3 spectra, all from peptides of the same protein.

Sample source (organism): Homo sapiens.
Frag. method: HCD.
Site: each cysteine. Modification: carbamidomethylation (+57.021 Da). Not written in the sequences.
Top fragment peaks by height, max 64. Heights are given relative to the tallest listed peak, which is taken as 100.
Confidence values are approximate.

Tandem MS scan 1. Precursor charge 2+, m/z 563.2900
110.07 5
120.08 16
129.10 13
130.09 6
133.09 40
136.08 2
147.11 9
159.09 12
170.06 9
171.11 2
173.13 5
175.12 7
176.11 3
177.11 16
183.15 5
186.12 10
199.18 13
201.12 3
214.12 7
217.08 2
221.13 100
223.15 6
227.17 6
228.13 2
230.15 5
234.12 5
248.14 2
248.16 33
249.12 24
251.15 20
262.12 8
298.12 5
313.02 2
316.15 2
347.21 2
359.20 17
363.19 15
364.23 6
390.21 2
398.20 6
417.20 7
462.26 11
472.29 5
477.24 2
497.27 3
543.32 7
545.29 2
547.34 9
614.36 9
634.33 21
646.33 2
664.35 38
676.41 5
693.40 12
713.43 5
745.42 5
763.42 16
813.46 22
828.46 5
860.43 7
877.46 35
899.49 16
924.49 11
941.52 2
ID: TFNVTTVDTK
How sure: 0.99
Matched peaks:
immonium F	120.08
y1-18	129.10
y1-17	130.09
y1	147.11
internal VT-28	173.13
internal NV-28	186.12
internal VT	201.12
internal NV	214.12
internal DT	217.08
a2	221.13
y2-18	230.15
internal FN-28	234.12
y2	248.16
b2	249.12
internal FN	262.12
internal TVD	316.15
y3	363.19
y4	462.26
y5-18	545.29
y6	664.35
y7	763.42
y8-17	860.43
y8	877.46

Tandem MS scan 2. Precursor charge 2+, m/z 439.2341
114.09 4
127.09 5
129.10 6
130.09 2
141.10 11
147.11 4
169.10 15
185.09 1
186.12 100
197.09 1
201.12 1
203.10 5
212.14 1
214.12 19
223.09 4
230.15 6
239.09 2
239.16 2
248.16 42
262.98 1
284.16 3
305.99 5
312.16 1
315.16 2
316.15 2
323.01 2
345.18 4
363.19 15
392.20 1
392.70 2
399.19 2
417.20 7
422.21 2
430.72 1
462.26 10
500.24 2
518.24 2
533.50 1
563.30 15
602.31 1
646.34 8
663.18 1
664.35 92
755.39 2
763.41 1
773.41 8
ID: NVTTVDTK
How sure: 0.99
Matched peaks:
y1-18	129.10
y1-17	130.09
y1	147.11
internal TT-18	185.09
a2	186.12
b2-17	197.09
internal VT	201.12
internal TT	203.10
b2	214.12
y2-18	230.15
y2	248.16
b3	315.16
internal TVD	316.15
y3-18	345.18
y3	363.19
b4-17	399.19
internal TTVD	417.20
prec-17^2	430.72
y4	462.26
y5	563.30
y6-18	646.34
y6	664.35
y7	763.41

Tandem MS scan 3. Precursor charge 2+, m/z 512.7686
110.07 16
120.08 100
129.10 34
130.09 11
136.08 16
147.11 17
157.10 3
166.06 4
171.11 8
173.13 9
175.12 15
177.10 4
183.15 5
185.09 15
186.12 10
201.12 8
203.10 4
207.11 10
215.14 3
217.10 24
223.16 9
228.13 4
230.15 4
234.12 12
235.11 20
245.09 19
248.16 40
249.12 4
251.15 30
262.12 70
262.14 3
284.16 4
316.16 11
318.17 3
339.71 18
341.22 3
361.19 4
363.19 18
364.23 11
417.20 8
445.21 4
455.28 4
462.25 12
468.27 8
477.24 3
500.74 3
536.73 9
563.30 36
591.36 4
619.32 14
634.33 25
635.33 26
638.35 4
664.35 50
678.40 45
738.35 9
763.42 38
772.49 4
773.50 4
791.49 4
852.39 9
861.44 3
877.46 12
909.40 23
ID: FNVTTVDTK
How sure: 0.99
Matched peaks:
immonium F	120.08
y1-18	129.10
y1-17	130.09
y1	147.11
internal VT-28	173.13
internal TT-18	185.09
internal VT	201.12
internal TT	203.10
y2-18	230.15
a2	234.12
b2-17	245.09
y2	248.16
b2	262.12
b3	361.19
y3	363.19
b4-17	445.21
y4	462.25
y5	563.30
y6	664.35
y7	763.42
y8	877.46

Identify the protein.
Chloride intracellular channel protein 1 (CLIC1, O00299).

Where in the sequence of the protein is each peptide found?
TFNVTTVDTK (40-49), FNVTTVDTK (41-49), NVTTVDTK (42-49).

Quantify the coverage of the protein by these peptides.
Of 241 residues, they cover 10 (4%).